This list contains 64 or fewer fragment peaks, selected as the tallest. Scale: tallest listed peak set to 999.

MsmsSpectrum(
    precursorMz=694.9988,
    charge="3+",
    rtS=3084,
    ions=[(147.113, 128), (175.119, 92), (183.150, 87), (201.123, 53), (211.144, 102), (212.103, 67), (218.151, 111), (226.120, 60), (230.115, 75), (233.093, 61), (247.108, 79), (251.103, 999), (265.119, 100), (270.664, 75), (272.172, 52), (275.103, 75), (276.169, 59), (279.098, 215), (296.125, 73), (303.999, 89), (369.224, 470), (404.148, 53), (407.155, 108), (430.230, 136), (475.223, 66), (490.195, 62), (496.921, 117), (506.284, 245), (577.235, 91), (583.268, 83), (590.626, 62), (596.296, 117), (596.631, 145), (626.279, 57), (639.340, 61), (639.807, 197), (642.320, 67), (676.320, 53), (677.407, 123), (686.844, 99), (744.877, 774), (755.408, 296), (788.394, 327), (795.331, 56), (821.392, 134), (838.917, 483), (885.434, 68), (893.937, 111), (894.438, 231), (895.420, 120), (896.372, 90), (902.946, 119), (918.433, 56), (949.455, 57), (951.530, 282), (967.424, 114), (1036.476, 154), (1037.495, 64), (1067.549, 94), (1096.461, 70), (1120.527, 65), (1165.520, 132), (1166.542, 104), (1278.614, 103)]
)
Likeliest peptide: DYQTSPLLESQAEDHPPR (0.99)
Modified residues: none
Precursor error: +4.4 ppm
Bond coverage: 13 of 17
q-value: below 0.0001
Peak assignments: [(175.12, "y_1"), (272.17, "y_2"), (369.22, "y_3"), (506.28, "y_4"), (821.39, "y_7"), (949.46, "y_8"), (475.22, "y_8²⁺"), (1036.48, "y_9"), (1165.52, "y_10"), (583.27, "y_10²⁺"), (1278.61, "y_11"), (639.81, "y_11²⁺"), (744.88, "y_13²⁺"), (788.39, "y_14²⁺"), (838.92, "y_15²⁺"), (902.95, "y_16²⁺"), (279.10, "b_2"), (407.16, "b_3"), (893.94, "y_16-H2O²⁺"), (894.44, "y_16-NH3²⁺"), (490.20, "b_4-H2O"), (251.10, "a_2"), (183.15, "PL-CO internal"), (211.14, "PL internal"), (212.10, "QT-H2O internal"), (230.12, "QT internal")]

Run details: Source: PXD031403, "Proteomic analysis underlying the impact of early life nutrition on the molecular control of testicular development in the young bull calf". Material from Bos taurus was analysed. Sample details: material: testes parenchyma. Protease: trypsin. Which instrument and fragmentation? Q Exactive and HCD.